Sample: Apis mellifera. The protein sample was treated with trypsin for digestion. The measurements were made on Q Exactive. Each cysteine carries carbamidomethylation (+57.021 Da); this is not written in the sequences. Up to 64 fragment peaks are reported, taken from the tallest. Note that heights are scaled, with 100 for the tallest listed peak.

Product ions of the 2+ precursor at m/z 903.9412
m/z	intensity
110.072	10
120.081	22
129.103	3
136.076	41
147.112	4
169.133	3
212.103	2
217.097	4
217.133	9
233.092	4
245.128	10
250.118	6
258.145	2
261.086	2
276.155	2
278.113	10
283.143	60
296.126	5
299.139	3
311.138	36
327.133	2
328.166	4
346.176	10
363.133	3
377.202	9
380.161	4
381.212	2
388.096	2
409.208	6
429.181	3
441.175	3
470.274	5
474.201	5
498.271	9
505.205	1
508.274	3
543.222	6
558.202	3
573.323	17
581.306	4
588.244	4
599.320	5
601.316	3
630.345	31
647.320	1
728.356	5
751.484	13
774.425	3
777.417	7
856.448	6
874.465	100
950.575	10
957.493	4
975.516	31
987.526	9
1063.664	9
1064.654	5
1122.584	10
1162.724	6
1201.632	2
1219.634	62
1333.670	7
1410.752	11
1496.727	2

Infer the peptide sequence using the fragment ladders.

Precursor record: m/z 903.9412 | charge 2+ | neutral mass 1805.868 Da.

y-ion ladder, read starting at the C-terminus, from H2O plus a proton (19.018):
y1 147.112: +128.094 = K
y2 276.155: +129.043 = E
y3 377.202: +101.047 = T
y5 573.323: +196.121 = a gap that fits P + V (order open)
y6 630.345: +57.022 = G
y7 777.417: +147.072 = F
y8 874.465: +97.048 = P
y9 975.516: +101.051 = T
y10 1122.584: +147.068 = F
y11 1219.634: +97.050 = P
y12 1333.670: +114.036 = N
y13 1496.727: +163.057 = Y
Step from the final y ion to the whole peptide (MH+): 310.15 = a gap that fits F + Y (order open)

b series, N-terminal end first, starting from the mass of a proton (1.007):
b2 311.138: +310.131 = a gap that fits F + Y (order open)
b3 474.201: +163.063 = Y
b4 588.244: +114.043 = N

Together the steps give <310.131>YNPFTPFG<196.121>TEK, with each open stretch written as its mass.

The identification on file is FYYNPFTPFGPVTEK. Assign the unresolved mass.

Gap 310.131 -> FY (310.132)
Gap 196.121 -> PV (196.121)
The whole peptide comes to 1805.866 Da, against 1805.868 measured.

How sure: near certain
Annotation: imm(F) 120.08, y1-H2O 129.10, imm(Y) 136.08, y1 147.11, internal NP 212.10, internal PF-CO 217.13, internal PF 245.13, internal YN-CO 250.12, y2-H2O 258.15, y2 276.16, internal YN 278.11, a2 283.14, internal YY-CO 299.14, b2 311.14, internal YY 327.13, internal PFT-H2O 328.17, internal PFT 346.18, y3 377.20, internal YYN 441.18, b3 474.20, internal PFGPV 498.27, y5 573.32, b4 588.24, internal PFGPVT 599.32, y11-H2O^2 601.32, y6 630.35, internal PFTPFG 647.32, y7 777.42, y8-H2O 856.45, y8 874.47, y9 975.52, y10 1122.58, y11-H2O 1201.63, y11 1219.63, y12 1333.67, y13 1496.73